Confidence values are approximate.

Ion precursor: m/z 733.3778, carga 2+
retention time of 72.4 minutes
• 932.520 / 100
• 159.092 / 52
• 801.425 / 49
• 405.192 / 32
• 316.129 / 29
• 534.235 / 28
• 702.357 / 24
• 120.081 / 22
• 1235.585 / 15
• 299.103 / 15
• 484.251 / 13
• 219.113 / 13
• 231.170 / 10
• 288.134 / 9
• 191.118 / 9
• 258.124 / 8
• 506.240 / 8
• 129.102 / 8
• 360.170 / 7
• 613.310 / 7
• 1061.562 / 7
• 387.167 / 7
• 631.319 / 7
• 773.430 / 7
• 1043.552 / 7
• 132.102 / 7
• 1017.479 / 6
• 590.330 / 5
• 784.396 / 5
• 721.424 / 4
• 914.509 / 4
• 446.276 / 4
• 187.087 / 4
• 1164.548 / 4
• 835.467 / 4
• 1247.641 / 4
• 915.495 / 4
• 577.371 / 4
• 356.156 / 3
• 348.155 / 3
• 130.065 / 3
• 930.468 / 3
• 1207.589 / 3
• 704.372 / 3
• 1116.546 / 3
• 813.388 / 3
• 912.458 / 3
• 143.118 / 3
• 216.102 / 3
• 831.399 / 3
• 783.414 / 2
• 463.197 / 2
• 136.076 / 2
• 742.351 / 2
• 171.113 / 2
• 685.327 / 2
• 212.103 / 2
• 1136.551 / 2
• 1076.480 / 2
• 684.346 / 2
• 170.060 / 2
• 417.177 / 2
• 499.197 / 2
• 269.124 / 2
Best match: FAWEPNGSKFAVL [secure, 99%]
Formula: C71H100N16O18 | Mass error: +0.6 ppm | Matched intensity: 71% | Backbone bonds with an ion: 10 of 12 | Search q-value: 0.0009
Fragment ions:
• 932.520 / 100 <y_9>
• 159.092 / 52 <Imm-W>
• 801.425 / 49 <?>
• 405.192 / 32 <b_3>
• 316.129 / 29 <int. WE>
• 534.235 / 28 <b_4>
• 702.357 / 24 <?>
• 120.081 / 22 <Imm-F>
• 1235.585 / 15 <b_11>
• 299.103 / 15 <?>
• 484.251 / 13 <int. PNGSK>
• 219.113 / 13 <b_2>
• 231.170 / 10 <y_2>
• 288.134 / 9 <int. WE-CO>
• 191.118 / 9 <a_2>
• 258.124 / 8 <int. AW>
• 506.240 / 8 <a_4>
• 129.102 / 8 <?>
• 360.170 / 7 <?>
• 613.310 / 7 <?>
• 1061.562 / 7 <y_10>
• 387.167 / 7 <int. AWE>
• 631.319 / 7 <int. PNGSKF>
• 773.430 / 7 <?>
• 1043.552 / 7 <y_10-H2O>
• 132.102 / 7 <y_1>
• 1017.479 / 6 <b_9>
• 590.330 / 5 <?>
• 784.396 / 5 <?>
• 721.424 / 4 <y_7>
• 914.509 / 4 <y_9-H2O>
• 446.276 / 4 <int. KFAV>
• 187.087 / 4 <?>
• 1164.548 / 4 <b_10>
• 835.467 / 4 <y_8>
• 1247.641 / 4 <y_11>
• 915.495 / 4 <y_9-NH3>
• 577.371 / 4 <y_5>
• 356.156 / 3 <int. PNGS>
• 348.155 / 3 <?>
• 130.065 / 3 <?>
• 930.468 / 3 <?>
• 1207.589 / 3 <a_11>
• 704.372 / 3 <?>
• 1116.546 / 3 <?>
• 813.388 / 3 <?>
• 912.458 / 3 <?>
• 143.118 / 3 <int. AV-CO>
• 216.102 / 3 <?>
• 831.399 / 3 <?>
• 783.414 / 2 <?>
• 463.197 / 2 <?>
• 136.076 / 2 <?>
• 742.351 / 2 <?>
• 171.113 / 2 <int. AV>
• 685.327 / 2 <?>
• 212.103 / 2 <int. PN>
• 1136.551 / 2 <a_10>
• 1076.480 / 2 <?>
• 684.346 / 2 <?>
• 170.060 / 2 <?>
• 417.177 / 2 <?>
• 499.197 / 2 <?>
• 269.124 / 2 <int. PNG>

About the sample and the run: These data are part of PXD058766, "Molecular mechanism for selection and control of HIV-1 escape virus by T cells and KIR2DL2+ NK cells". Species listed for the study: Homo sapiens and Human immunodeficiency virus 1. Protease: none. The mass spectrometer was Q Exactive HF.